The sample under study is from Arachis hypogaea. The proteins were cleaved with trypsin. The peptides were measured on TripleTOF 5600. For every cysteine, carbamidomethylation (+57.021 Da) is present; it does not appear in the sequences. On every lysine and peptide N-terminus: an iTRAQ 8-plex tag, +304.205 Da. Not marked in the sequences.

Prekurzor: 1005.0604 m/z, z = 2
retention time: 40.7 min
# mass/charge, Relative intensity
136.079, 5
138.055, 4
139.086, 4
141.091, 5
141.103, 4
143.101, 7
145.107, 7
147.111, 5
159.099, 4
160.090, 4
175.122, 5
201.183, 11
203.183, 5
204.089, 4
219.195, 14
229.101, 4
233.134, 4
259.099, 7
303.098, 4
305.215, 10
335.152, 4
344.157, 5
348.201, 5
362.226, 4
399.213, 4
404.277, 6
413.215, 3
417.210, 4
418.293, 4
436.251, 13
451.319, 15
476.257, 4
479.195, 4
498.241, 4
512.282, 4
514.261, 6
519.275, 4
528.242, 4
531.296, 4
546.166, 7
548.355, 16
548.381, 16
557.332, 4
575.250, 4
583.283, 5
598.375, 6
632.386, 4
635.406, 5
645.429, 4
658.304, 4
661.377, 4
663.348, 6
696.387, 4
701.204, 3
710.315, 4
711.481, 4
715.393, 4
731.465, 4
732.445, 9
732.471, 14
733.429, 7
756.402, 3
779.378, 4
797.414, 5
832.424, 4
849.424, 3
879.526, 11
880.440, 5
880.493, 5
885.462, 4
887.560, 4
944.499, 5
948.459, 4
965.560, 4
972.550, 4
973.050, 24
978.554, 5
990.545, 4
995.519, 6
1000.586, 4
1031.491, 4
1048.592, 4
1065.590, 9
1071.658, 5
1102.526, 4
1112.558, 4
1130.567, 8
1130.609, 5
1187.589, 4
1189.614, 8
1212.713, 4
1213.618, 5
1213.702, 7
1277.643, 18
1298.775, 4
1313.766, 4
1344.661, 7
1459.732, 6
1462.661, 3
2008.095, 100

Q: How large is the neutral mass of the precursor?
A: The value is 2008.106 Da, the product of (m/z − 1.00728) and 2.

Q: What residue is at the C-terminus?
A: Lysine (K).

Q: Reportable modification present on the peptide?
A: Yes. To be listed: oxidation on M2.

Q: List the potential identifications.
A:
1. MM(ox)LTFSVFPSPK, 95%

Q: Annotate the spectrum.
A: 305.215 is tag ion, 436.251 is b1, 451.319 is y1, 548.381 is y2, 583.283 is b2, 635.406 is y3, 732.445 is y4, 797.414 is b4, 879.526 is y5, 880.493 is b5-64, 944.499 is b5, 1048.592 is y7-17, 1112.558 is b7-18, 1130.609 is b7, 1212.713 is y8, 1277.643 is b8, 1313.766 is y9

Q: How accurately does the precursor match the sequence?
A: The calculated m/z equals 1005.0566; accordingly, the error equals +3.8 ppm.

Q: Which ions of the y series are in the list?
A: y1, y2, y3, y4, y5, y8 and y9.

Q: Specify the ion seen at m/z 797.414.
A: m/z 797.414 is labelled b4, which refers to the first 4 residues (MMLT), charge 1+.